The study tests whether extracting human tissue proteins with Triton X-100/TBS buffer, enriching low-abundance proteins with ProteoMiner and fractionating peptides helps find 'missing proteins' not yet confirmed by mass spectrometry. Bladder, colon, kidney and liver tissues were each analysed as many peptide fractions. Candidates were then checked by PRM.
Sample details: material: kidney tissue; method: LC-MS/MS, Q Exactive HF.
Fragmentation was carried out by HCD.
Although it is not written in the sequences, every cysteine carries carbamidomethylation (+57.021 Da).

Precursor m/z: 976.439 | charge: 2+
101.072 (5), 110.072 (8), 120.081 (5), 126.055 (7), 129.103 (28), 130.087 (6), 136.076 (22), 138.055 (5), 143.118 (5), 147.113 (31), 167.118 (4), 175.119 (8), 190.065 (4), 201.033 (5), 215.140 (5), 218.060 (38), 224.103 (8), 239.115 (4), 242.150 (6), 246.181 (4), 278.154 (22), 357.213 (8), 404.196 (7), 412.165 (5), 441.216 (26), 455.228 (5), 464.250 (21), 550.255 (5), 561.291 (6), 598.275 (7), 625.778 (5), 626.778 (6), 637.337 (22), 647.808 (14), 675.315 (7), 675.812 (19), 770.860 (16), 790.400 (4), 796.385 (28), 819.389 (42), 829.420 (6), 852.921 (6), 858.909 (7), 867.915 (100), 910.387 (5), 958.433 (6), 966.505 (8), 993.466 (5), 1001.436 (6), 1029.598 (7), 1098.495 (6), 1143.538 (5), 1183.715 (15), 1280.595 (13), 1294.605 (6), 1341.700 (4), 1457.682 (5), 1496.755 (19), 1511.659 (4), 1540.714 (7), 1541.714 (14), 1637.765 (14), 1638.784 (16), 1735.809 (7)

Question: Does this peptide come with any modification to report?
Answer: No, nothing to report.

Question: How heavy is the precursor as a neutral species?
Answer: A neutral mass of 1950.863 Da follows from (m/z − 1.00728) × 2.

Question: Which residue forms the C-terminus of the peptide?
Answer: K, that is, lysine.

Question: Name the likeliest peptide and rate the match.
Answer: GCPPPYHTFEEPVYMK (prob. 0.99)

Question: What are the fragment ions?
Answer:
110.072 immonium H
120.081 immonium F
129.103 y1-H2O
130.087 y1-NH3
136.076 immonium Y
147.113 y1
190.065 a2
218.060 b2
239.115 int. HT
278.154 y2
412.165 b4
441.216 y3
455.228 int. PPPY
637.337 y5
770.860 y12++
819.389 y13++
858.909 y14-H2O++
867.915 y14++
910.387 b8
1143.538 y9
1280.595 y10
1511.659 b13
1540.714 y12
1637.765 y13

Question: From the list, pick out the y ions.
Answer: y1, y2, y3, y5, y9, y10, y12, y13 and y14.

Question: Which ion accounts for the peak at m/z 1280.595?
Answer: The ion y10 gives the peak at m/z 1280.595; it corresponds to the last 10 residues (HTFEEPVYMK), charge 1+.